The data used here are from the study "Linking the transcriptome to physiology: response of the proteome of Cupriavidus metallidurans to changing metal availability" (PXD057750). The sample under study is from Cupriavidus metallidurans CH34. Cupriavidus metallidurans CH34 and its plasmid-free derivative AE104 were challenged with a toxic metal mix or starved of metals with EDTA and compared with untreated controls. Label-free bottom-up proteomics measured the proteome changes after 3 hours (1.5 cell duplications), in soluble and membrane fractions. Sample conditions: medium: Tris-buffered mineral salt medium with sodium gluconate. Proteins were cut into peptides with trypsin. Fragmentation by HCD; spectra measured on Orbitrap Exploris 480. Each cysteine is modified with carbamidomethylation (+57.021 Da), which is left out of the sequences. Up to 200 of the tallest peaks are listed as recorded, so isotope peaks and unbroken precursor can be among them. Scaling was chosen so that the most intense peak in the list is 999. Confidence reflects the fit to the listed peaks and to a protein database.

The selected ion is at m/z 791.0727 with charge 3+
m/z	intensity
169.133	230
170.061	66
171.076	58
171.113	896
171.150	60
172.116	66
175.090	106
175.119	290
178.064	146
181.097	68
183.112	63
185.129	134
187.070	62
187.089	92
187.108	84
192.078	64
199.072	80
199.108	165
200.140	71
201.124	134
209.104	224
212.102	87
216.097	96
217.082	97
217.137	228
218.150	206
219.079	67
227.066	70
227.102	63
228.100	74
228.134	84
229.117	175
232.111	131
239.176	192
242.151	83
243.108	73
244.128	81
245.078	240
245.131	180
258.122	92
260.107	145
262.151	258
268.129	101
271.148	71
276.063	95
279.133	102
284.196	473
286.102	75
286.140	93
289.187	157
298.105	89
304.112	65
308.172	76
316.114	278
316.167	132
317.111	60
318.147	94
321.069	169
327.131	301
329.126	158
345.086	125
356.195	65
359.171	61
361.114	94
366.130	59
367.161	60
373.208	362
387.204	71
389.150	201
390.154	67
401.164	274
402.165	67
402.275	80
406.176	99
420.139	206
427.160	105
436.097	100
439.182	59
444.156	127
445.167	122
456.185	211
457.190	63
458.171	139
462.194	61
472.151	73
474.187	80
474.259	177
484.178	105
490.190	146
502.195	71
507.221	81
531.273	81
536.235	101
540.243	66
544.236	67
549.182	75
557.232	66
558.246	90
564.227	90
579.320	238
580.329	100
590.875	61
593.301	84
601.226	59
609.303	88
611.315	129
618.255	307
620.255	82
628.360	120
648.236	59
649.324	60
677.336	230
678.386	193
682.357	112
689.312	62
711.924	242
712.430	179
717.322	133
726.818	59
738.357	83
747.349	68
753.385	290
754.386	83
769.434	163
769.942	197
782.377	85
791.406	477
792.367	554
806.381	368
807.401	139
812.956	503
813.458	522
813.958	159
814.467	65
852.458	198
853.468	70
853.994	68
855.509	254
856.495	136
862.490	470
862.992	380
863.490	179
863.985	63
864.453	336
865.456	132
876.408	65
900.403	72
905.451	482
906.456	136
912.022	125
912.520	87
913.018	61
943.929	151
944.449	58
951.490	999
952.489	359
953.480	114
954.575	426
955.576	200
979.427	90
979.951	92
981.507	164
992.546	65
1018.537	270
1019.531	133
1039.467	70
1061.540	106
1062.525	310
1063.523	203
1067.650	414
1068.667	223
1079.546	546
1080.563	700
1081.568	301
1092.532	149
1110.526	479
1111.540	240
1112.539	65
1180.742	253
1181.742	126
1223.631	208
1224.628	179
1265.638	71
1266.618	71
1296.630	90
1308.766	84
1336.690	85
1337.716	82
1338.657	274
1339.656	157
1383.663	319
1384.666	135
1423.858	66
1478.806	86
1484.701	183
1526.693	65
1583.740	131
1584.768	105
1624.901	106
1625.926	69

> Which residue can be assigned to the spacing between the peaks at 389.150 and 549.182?
A difference of 160.032 is observed; it matches cysteine (C) with carbamidomethylation, residue mass 160.031.

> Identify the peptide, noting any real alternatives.
LDCCVVSDGGGALIVARPEIAAK
Estimated confidence: 0.99

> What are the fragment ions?
- 813.458: y17++ iso1
- 812.956: y17++
- 862.490: y18++
- 954.575: y9
- 1067.650: y10
- 862.992: y18++ iso1
- 855.509: y8
- 1180.742: y11
- 711.924: y15++
- 218.150: y2
- 389.150: b3
- 955.576: y9 iso1
- 769.942: y16++ iso1
- 863.490: y18++ iso2
- 712.430: y15++ iso1
- 229.117: b2
- 769.434: y16++
- 813.958: y17++ iso2
- 289.187: y3
- 201.124: a2
- 1181.742: y11 iso1
- 912.022: y19++
- 628.360: y6
- 1624.901: y17
- 912.520: y19++ iso1
- 402.275: y4
- 549.182: b4
- 200.140: y2-H2O
- 390.154: b3 iso1
- 814.467: y17++ iso3
- 863.985: y18++ iso3
- 913.018: y19++ iso2
- 590.875: y11++
Probably mixed in: VALMASSEGGMDIEEVAAHTPEK, charge 3, m/z 791.38; its peaks: b2 171.113, b3 284.196, y3 373.208, y4 474.259, y5 611.315, y7 753.385, y8 852.458, y11 1223.631, y12 1338.657, y15 1583.740